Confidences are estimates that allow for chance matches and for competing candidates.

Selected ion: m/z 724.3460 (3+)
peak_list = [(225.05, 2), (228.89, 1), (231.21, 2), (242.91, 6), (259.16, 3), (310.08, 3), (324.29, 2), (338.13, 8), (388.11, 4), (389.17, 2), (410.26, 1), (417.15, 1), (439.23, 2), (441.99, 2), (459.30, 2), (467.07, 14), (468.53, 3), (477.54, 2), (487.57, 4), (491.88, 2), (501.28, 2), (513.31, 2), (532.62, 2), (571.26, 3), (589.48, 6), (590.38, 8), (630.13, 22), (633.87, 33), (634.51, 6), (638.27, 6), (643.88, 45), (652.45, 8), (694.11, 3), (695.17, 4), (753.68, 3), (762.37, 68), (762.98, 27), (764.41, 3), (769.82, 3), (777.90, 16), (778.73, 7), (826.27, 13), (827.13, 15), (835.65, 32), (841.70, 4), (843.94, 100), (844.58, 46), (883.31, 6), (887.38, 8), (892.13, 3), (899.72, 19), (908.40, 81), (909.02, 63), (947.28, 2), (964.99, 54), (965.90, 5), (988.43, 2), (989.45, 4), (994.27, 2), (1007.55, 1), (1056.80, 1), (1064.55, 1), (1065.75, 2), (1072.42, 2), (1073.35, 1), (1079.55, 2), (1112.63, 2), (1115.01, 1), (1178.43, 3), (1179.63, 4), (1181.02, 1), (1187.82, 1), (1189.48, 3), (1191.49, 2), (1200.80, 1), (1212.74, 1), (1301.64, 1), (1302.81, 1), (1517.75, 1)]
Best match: EIIEYAWSDEEM(+15.99)GDVLKK (99%)
Formula: C96H147N21O34S
Monoisotopic mass: 2170.0140 Da
Precursor mass error: +1.0 ppm
Cleavages seen: 8 of 17
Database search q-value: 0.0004
Protein: DNA topoisomerase 4 subunit B (parE, Q59192)
Protein positions: 549-566
Protein's organism: Bacillus subtilis
Residues whose order the peaks leave open: E1-I2, A6-W7, E11-K18
What each peak is:
* 468.53 = y8++
* 1064.55 = y9
* 1179.63 = y10
* 590.38 = y10++
* 633.87 = y11++
* 762.37 = y13++
* 843.94 = y14++
* 908.40 = y15++
* 964.99 = y16++
* 643.88 = y16+++
* 338.13 = b3-H2O
* 467.07 = b4-H2O
* 630.13 = b5-H2O
* 887.38 = b7-H2O
* 899.72 = y15-H2O++ or y15-NH3++

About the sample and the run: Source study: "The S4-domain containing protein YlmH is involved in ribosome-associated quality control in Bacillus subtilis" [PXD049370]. Organism(s): Bacillus subtilis subsp. subtilis str. 168. Sample details: strain: 168; material: cells; medium: LB; extract: anti-FLAG affinity pull-down, in-gel tryptic digest. The peptides result from digestion with trypsin. These spectra were measured on Q Exactive Plus. Low-resolution MS/MS; allow 0.5 m/z on fragment masses.